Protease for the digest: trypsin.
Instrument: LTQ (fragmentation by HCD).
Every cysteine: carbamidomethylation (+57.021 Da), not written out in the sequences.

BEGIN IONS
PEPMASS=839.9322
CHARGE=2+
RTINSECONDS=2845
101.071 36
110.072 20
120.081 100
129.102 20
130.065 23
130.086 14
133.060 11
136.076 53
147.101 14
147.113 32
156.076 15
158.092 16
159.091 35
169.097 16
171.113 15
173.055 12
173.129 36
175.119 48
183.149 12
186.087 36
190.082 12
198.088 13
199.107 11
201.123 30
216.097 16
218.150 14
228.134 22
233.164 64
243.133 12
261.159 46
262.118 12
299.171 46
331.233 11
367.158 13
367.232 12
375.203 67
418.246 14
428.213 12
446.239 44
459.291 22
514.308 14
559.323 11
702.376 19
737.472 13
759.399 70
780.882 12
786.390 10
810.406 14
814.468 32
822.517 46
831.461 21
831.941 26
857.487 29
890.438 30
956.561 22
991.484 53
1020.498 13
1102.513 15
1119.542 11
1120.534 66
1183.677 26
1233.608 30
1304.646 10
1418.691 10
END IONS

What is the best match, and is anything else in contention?
FLNALETMGGADQLAK
Reliability: 0.90

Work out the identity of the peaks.
* 120.081 = immonium F
* 759.399 = y8+
* 375.203 = b3+
* 1120.534 = y11+
* 233.164 = a2+
* 991.484 = y10+
* 261.159 = b2+
* 299.171 = internal LNA
* 446.239 = b4+
* 101.071 = immonium Q
* 186.087 = internal NA
* 147.113 = y1+
* 890.438 = y9+
* 201.123 = y2-NH3+
* 1233.608 = y12+
* 228.134 = internal LN
* 459.291 = y4+
* 129.102 = y1-H2O+
* 702.376 = y7+
* 158.092 = internal NA-CO
* 1102.513 = y11-H2O+
* 218.150 = y2+
* 130.086 = y1-NH3+
* 418.246 = a4+
* 428.213 = internal NALE
* 243.133 = internal LE
* 559.323 = b5+
* 331.233 = y3+
* 1418.691 = y14+
* 1304.646 = y13+

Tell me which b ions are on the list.
b2, b3, b4 and b5.

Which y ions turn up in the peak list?
y1, y2, y3, y4, y7, y8, y9, y10, y11, y12, y13 and y14.